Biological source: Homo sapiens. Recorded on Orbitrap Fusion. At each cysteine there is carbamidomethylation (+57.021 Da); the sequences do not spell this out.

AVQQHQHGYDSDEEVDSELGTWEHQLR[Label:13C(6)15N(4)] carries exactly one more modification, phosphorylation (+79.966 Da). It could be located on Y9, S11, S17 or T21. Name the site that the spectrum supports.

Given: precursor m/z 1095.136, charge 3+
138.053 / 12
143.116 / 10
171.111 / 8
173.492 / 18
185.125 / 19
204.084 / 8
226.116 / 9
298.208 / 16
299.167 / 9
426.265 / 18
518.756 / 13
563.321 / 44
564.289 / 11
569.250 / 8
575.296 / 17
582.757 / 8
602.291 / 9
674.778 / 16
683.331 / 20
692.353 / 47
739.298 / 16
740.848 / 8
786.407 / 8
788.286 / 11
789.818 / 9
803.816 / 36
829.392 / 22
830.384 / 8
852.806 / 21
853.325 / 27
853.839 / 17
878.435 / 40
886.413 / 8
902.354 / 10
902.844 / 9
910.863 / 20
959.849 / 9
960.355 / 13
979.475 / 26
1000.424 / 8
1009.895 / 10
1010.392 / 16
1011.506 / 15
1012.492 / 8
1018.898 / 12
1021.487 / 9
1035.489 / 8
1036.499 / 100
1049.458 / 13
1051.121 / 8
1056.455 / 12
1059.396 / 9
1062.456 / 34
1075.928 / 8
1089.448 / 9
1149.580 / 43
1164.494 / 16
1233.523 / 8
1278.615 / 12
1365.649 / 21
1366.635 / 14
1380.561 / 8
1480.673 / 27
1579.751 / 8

The ions b(10)++ at 582.757, b(9)+ at 1049.458 and b(10)+ at 1164.494 fit S11 and not Y9. What is seen for b(14)++ at 852.806, y(11)+ at 1365.649 and y(12)+ at 1480.673 fits S11 and does not fit S17. Supporting ion data: y(8)+ at 1036.499, y(9)+ at 1149.580 and y(12)+ at 1480.673. Fit: S11, not T21. The site of modification is S11; the peptide is AVQQHQHGYDS[Phospho]DEEVDSELGTWEHQLR[Label:13C(6)15N(4)].

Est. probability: 99%
Interpreted peaks:
143.116: a(2)+
171.111: b(2)+
185.125: y(1)+
298.208: y(2)+
299.167: b(3)+
426.265: y(3)+
518.756: y(8)++
563.321: y(4)+
564.289: b(5)+
575.296: y(9)++
582.757: b(10)++
674.778: b(12)-H3PO4++
683.331: y(11)++
739.298: b(13)-H3PO4++
740.848: y(12)++
788.286: b(13)++
803.816: b(14)-H3PO4++
829.392: b(7)+
830.384: b(7)+ isotope
852.806: b(14)++
878.435: y(6)+
886.413: b(8)+
902.354: b(15)++
902.844: b(15)++ isotope
910.863: b(16)-H3PO4++
959.849: b(16)++
960.355: b(16)++ isotope
979.475: y(7)+
1018.898: b(18)-H3PO4++
1021.487: a(9)+
1036.499: y(8)+
1049.458: b(9)+
1062.456: precursor-H3PO4+++
1089.448: precursor-NH3+++
1149.580: y(9)+
1164.494: b(10)+
1233.523: b(11)-H3PO4+
1278.615: y(10)+
1365.649: y(11)+
1366.635: y(11)+ isotope
1380.561: b(24)-H3PO4++
1480.673: y(12)+
1579.751: y(13)+